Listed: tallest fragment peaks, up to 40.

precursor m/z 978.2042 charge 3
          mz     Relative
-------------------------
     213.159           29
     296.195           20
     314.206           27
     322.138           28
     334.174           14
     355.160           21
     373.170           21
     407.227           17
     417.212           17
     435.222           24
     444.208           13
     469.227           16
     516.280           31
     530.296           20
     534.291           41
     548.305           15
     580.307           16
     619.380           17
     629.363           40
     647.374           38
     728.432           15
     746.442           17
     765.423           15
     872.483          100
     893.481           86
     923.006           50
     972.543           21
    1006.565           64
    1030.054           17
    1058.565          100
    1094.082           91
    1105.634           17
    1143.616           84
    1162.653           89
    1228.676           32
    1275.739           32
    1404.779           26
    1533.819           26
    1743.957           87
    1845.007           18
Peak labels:
* 580.31 = y4
* 765.42 = y5 +K(cam)
* 893.48 = y7 +GA
* 1006.57 = y8 +I
* 1105.63 = y9 +V
* 1162.65 = y10 +G
* 1275.74 = y11 +I
* 1404.78 = y12 +E
* 1533.82 = y13 +E
* 1743.96 = y15 +PI
* 872.48 = y15++
* 1845.01 = y16 +T
* 923.01 = y16++
* 972.54 = y17++ +V
* 1030.05 = y18++ +D
* 1058.57 = y19++ +G
* 1094.08 = y20++ +A
* 1143.62 = y21++ +V
* 1228.68 = y23++ +GI
* 213.16 = b2 +LV
* 314.21 = b3 +T
* 534.29 = b5 +YG
* 647.37 = b6 +I
* 746.44 = b7 +V
* 296.20 = b3-H2O
* 516.28 = b5-H2O
* 629.36 = b6-H2O
* 728.43 = b7-H2O
* 619.38 = a6
* 322.14 = internal TYG
* 334.17 = internal YGI
* 373.17 = internal GDVT
* 435.22 = internal TYGI
* 469.23 = internal PIEE
Rank 1: LVTYGIVAGDVTPIEEIGVIGAK(cam)ELYR
Probability: 0.90
Formula: C134H218N32O41; Calculated monoisotopic mass: 2931.5957 Da; Explained intensity: 93%; Backbone bonds with an ion: 20 of 26; Precursor neutral mass: 2931.591 Da; Residues whose order the peaks leave open: L1-V2, P13-I14, G21-A22, E24-R27

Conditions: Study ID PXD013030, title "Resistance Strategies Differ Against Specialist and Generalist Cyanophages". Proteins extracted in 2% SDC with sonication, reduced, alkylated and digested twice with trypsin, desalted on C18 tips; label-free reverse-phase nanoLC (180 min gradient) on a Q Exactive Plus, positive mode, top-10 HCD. Recorded for this sample: organism: Synechococcus; treatment: cyanophage infection. Digested with trypsin. Fragmentation technique: HCD.